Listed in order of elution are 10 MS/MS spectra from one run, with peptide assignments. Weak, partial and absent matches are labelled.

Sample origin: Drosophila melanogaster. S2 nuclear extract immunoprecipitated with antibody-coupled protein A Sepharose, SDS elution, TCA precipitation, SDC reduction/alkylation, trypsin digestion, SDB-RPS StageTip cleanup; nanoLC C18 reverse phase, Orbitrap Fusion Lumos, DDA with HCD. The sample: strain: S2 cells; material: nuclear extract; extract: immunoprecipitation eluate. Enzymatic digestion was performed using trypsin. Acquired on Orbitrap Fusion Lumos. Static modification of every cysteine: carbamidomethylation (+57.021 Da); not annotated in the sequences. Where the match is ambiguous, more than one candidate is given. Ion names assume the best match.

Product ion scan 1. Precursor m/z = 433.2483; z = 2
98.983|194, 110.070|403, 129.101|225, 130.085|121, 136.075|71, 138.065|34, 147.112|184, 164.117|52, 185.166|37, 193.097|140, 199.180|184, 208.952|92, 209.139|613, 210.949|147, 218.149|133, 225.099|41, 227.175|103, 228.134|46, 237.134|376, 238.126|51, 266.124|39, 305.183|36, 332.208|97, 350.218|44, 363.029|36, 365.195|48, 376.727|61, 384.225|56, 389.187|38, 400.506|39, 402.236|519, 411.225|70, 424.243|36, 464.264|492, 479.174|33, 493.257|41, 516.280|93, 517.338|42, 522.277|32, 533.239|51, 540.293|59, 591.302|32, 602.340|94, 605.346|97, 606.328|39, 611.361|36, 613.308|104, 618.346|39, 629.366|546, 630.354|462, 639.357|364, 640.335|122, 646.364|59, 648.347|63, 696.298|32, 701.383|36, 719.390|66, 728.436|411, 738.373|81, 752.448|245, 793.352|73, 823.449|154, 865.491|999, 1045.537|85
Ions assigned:
| m/z | ion |
|---|---|
| 147.112 | y_1 +K |
| 218.149 | y_2 +A |
| 305.183 | y_3 +S |
| 402.236 | y_4 +P |
| 516.280 | y_5 +N |
| 629.366 | y_6 +L |
| 728.436 | y_7 +V |
| 237.134 | b_2 +HV |
| 350.218 | b_3 +L |
| 464.264 | b_4 +N |
| 648.347 | b_6 +PS |
| 719.390 | b_7 +A |
| 129.101 | y_1-H2O |
| 130.085 | y_1-NH3 |
| 384.225 | y_4-H2O |
| 611.361 | y_6-H2O |
| 332.208 | b_3-H2O |
| 701.383 | b_7-H2O |
| 209.139 | a_2 |
| 424.243 | parent-H2O²⁺ |
| 865.491 | parent |
| 228.134 | internal-LN |
| 110.070 | Imm-H |
Interpretation: HVLNPSAK (very strong, 99%)
Modifications: none
Monoisotopic mass: 864.4818 Da
Matched intensity: 60%
Bond coverage: 7 of 7
From protein: Ataxin-2 homolog (Atx2, Q8SWR8)
Protein positions: 857-864

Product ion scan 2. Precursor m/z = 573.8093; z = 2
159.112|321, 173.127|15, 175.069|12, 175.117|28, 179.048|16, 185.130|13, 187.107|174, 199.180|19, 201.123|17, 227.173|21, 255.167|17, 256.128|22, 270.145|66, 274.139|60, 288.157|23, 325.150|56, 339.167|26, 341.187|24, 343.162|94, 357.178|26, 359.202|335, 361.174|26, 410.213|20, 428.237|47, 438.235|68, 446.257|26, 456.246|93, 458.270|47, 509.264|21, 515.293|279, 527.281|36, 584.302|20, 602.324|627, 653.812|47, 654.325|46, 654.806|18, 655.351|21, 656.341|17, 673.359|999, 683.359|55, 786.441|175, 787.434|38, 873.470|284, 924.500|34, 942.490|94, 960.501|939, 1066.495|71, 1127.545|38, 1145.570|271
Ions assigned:
| m/z | ion |
|---|---|
| 175.117 | y_1 +R |
| 786.441 | y_7 |
| 873.470 | y_8 +S |
| 960.501 | y_9 +S |
| 187.107 | b_2 +SV |
| 274.139 | b_3 +S |
| 361.174 | b_4 +S |
| 673.359 | b_7 +AQL |
| 456.246 | y_4-H2O |
| 428.237 | y_8-H2O²⁺ |
| 942.490 | y_9-H2O |
| 256.128 | b_3-H2O |
| 343.162 | b_4-H2O |
| 655.351 | b_7-H2O |
| 159.112 | a_2 |
| 175.069 | internal-SS |
Interpretation: SVSSAQLDLAR (weak, 55%); alternatively SVSSALQDLAR (weak, 45%)

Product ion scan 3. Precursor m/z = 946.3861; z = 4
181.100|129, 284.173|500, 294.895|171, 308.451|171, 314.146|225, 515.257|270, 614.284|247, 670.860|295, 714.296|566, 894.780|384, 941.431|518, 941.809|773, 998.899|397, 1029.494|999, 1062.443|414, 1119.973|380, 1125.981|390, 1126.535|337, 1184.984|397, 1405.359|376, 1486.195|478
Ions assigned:
| m/z | ion |
|---|---|
| 284.173 | y_2 +HK |
| 1029.494 | y_8 |
| 515.257 | y_8²⁺ |
| 1062.443 | y_18²⁺ |
| 1119.973 | y_19²⁺ +D |
| 714.296 | b_7 |
| 941.431 | b_10 +VAG |
| 1126.535 | y_9-H2O |
| 314.146 | internal-NAQ |
Interpretation: AEAENAQVAGDDDEEDGADQEGM(ox)QFDPEKEFN(deam)HK (weak, 55%)

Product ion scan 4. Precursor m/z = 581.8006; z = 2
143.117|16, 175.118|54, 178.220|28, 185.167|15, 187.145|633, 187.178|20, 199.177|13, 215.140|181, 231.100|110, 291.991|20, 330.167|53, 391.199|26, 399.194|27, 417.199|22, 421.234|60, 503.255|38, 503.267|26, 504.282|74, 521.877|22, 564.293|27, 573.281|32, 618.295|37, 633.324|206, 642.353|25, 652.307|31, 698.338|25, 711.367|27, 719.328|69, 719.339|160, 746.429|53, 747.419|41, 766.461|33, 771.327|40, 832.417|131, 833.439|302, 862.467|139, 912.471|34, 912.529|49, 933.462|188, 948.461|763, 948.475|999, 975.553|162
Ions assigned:
| m/z | ion |
|---|---|
| 175.118 | y_1 +R |
| 391.199 | y_3 +TD |
| 504.282 | y_4 +L |
| 633.324 | y_5 +Q(deam) |
| 833.439 | y_7 +SL |
| 948.461 | y_8 +D |
| 215.140 | b_2 +TI |
| 330.167 | b_3 +D |
| 417.199 | b_4 +S |
| 399.194 | b_4-H2O |
| 187.145 | a_2 |
| 573.281 | parent-NH3²⁺ |
Interpretation: TIDSLQ(deam)LTDR (very strong, 99%)
Modifications: deamidation on Q6
Monoisotopic mass: 1161.5877 Da
Matched intensity: 47%
Bond coverage: 7 of 9

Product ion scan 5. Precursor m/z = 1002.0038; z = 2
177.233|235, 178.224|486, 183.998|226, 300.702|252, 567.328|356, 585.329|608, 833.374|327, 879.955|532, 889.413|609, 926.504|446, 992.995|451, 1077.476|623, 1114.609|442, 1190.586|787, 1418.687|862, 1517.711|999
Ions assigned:
| m/z | ion |
|---|---|
| 889.413 | y_7 |
| 1077.476 | y_9 +ST |
| 1190.586 | y_10 +I |
| 1418.687 | y_12 +EV |
| 879.955 | y_15²⁺ +LKV |
| 585.329 | b_5 |
| 926.504 | b_8 +EVI |
| 1114.609 | b_10 +ST |
| 992.995 | parent-H2O²⁺ |
Interpretation: EDLKVEVISTPEVCEQK (moderate, 80%)

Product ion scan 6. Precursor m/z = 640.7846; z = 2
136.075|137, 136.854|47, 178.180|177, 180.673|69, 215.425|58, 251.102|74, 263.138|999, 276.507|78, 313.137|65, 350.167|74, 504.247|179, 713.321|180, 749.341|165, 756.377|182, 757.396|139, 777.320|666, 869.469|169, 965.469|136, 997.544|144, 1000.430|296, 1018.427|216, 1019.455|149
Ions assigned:
| m/z | ion |
|---|---|
| 263.138 | y_2 +PF |
| 350.167 | y_3 +S |
| 504.247 | y_5 +PG |
| 251.102 | b_2 +YS |
| 777.320 | b_6 |
| 1018.427 | b_9 +PGS |
| 713.321 | b_6-CH4SO |
| 136.075 | Imm-Y |
Interpretation: YSEM(ox)HIPGSPF (moderate, 80%)

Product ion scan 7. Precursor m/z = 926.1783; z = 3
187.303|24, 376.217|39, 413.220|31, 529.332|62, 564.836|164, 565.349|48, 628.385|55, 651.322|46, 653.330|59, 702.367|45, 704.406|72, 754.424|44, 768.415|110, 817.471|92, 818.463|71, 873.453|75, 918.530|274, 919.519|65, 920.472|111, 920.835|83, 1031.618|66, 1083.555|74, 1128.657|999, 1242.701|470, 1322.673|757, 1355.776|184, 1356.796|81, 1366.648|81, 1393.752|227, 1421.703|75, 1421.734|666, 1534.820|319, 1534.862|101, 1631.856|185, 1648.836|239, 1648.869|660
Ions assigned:
| m/z | ion |
|---|---|
| 376.217 | y_4 |
| 704.406 | y_7 +NTI |
| 817.471 | y_8 +L |
| 918.530 | y_9 +T |
| 1031.618 | y_10 +I |
| 1128.657 | y_11 +P |
| 564.836 | y_11²⁺ |
| 1242.701 | y_12 +N |
| 1355.776 | y_13 +L |
| 529.332 | b_5 |
| 1322.673 | b_12 |
| 1421.734 | b_13 +V |
| 1534.820 | b_14 +L |
| 1648.869 | b_15 +N |
| 873.453 | b_16²⁺ +P |
| 653.330 | b_12-NH3²⁺ |
| 702.367 | b_13-H2O²⁺ |
| 1631.856 | b_15-NH3 |
Interpretation: KSTLVVAEHNNEVLNPITLNTISAAK (strong, 90%)
Modifications: none
Monoisotopic mass: 2775.5131 Da
Matched intensity: 77%
Bond coverage: 10 of 25
From protein: LD07532p (wal, Q7KLW5)
Protein positions: 29-54

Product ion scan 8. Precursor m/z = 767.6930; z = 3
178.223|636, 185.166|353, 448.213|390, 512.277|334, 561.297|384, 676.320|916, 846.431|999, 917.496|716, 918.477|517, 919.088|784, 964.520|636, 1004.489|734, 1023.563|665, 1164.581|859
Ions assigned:
| m/z | ion |
|---|---|
| 448.213 | y_4 |
| 561.297 | y_5 +I |
| 676.320 | y_6 +D |
| 846.431 | y_8 +GL |
| 1004.489 | y_10 +SA |
| 185.166 | a_2 |
Interpretation: IVSSEYFNN(deam)GNASAGLDIASDR (weak, 45%); alternatively IVSSEYFN(deam)NGNASAGLDIASDR (very weak, 10%); alternatively IVSSEYFNNGN(deam)ASAGLDIASDR (very weak, 5%)

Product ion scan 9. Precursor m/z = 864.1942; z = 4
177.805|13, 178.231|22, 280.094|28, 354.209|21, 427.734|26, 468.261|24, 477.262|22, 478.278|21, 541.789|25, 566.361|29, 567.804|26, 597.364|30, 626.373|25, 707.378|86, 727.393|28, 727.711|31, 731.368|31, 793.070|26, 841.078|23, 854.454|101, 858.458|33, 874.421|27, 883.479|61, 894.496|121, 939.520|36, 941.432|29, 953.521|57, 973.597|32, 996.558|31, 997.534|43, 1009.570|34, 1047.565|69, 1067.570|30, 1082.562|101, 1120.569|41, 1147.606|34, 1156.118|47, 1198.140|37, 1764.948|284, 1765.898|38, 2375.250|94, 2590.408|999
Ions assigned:
| m/z | ion |
|---|---|
| 597.364 | y_5 |
| 894.496 | y_8 +PAE |
| 1764.948 | y_17 |
| 939.520 | y_18²⁺ +L |
| 996.558 | y_19²⁺ +N |
| 1120.569 | y_21²⁺ +M(ox)T |
| 478.278 | b_5 |
| 707.378 | b_7 +TQ |
| 854.454 | b_8 +F |
| 427.734 | b_8²⁺ |
| 953.521 | b_9 +V |
| 477.262 | b_9²⁺ |
| 1082.562 | b_10 +E |
| 541.789 | b_10²⁺ |
| 468.261 | b_9-H2O²⁺ |
Interpretation: HAGVLTQFVEMM(ox)TNLPLNTTTATAPAEPQKPK as its M+1 isotope (moderate, 65%); alternatively HAGVLTQFVEM(ox)MTNLPLNTTTATAPAEPQKPK as its M+1 isotope (very weak, 20%)
From protein: Protein ref(2)P (ref(2)P, P14199)
Protein positions: 226-257

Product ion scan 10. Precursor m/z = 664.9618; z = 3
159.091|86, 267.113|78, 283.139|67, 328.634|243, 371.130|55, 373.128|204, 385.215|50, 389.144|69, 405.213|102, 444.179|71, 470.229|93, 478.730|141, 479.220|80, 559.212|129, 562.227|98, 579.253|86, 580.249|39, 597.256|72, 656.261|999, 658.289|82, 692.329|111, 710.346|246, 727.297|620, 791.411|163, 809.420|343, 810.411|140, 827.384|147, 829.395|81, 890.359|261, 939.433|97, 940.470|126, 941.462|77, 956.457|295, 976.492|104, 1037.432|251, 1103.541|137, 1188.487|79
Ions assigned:
| m/z | ion |
|---|---|
| 373.128 | y_3 +CGH |
| 559.212 | y_4 +W |
| 656.261 | y_5 +P |
| 328.634 | y_5²⁺ |
| 727.297 | y_6 +A |
| 890.359 | y_7 +Y |
| 1037.432 | y_8 +F |
| 597.256 | b_5 |
| 710.346 | b_6 +L |
| 809.420 | b_7 +V |
| 405.213 | b_7²⁺ |
| 956.457 | b_8 +M(ox) |
| 478.730 | b_8²⁺ |
| 579.253 | b_5-H2O |
| 692.329 | b_6-H2O |
| 791.411 | b_7-H2O |
| 939.433 | b_8-NH3 |
| 159.091 | Imm-W |
Interpretation: QHETTLVM(ox)FYAPWCGH (very strong, 99%)
Modifications: oxidation on M8
Monoisotopic mass: 1991.8658 Da
Matched intensity: 73%
Bond coverage: 9 of 15